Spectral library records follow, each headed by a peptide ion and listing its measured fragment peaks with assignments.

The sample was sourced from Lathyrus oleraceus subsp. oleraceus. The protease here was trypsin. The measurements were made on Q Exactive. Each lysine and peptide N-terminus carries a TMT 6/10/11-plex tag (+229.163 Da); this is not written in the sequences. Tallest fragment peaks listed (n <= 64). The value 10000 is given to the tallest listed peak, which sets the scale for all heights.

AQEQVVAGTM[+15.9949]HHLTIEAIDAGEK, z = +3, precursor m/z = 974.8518
110.07 : 10000 "H immonium"
186.15 : 434
188.16 : 640
214.65 : 416
215.14 : 746 "int. LT"
223.15 : 1759 "int. HL-CO"
230.17 : 7734 "intact tag"
247.13 : 593 "int. HH-CO"
251.15 : 2223 "int. HL"
253.25 : 8608
255.25 : 8853
257.26 : 6162
259.27 : 5493
273.21 : 1012 "a1"
275.13 : 725 "int. HH"
279.72 : 455
301.21 : 1951 "b1"
312.23 : 451
316.92 : 471
335.19 : 425
344.19 : 482
350.13 : 449
358.16 : 440
376.28 : 3328 "y1"
385.20 : 448
429.27 : 2256 "b2"
505.32 : 1046 "y2"
550.49 : 606
558.31 : 1235 "b3"
562.34 : 1902 "y3"
633.38 : 6299 "y4"
667.36 : 856
686.37 : 6401 "b4"
721.89 : 1719
735.89 : 863
748.40 : 2069 "y5"
757.44 : 2054 "a5"
758.38 : 817
785.44 : 6670 "b5"
785.64 : 551
791.81 : 601
792.93 : 757
806.00 : 627
833.94 : 726
843.45 : 723
857.52 : 552
862.50 : 822
884.50 : 6890 "b6"
932.52 : 1593 "y7"
955.54 : 3125 "b7"
1013.56 : 755
1061.57 : 1345 "y8"
1069.59 : 739
1114.61 : 1213
1197.64 : 873
1275.70 : 1536 "y10"
1305.71 : 977
1443.77 : 2588
1634.73 : 809
1650.36 : 882
1730.42 : 846
2645.23 : 1083
2656.91 : 1210
2867.16 : 1218
Estimated confidence: 98%